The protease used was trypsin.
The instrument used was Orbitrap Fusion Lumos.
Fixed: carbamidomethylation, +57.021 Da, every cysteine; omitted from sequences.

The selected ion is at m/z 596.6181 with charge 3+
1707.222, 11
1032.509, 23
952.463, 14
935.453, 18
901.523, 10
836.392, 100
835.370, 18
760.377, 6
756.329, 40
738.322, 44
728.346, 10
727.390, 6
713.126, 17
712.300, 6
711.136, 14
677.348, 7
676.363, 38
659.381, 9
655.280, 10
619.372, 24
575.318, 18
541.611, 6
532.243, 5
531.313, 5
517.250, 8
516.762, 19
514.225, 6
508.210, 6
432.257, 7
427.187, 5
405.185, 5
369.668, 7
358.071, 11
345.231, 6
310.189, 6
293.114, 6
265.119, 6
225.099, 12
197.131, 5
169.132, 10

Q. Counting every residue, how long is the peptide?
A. 16 residues long.

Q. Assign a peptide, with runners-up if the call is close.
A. SHPADFTPVCTTELGR, 99%

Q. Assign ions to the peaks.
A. b2 = 225.099, b7-H2O²⁺ = 369.668, b5 = 508.210, y9²⁺ = 516.762, internal-PADFT = 532.243, y5 = 575.318, b6 = 655.280, y6 = 676.363, b7-H2O = 738.322, b7 = 756.329, b8-H2O = 835.370, y7 = 836.392, y8 = 935.453, b9 = 952.463, y9 = 1032.509

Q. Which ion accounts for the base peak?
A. At m/z 836.392: y7, corresponding to the last 7 residues (CTTELGR), charge 1+.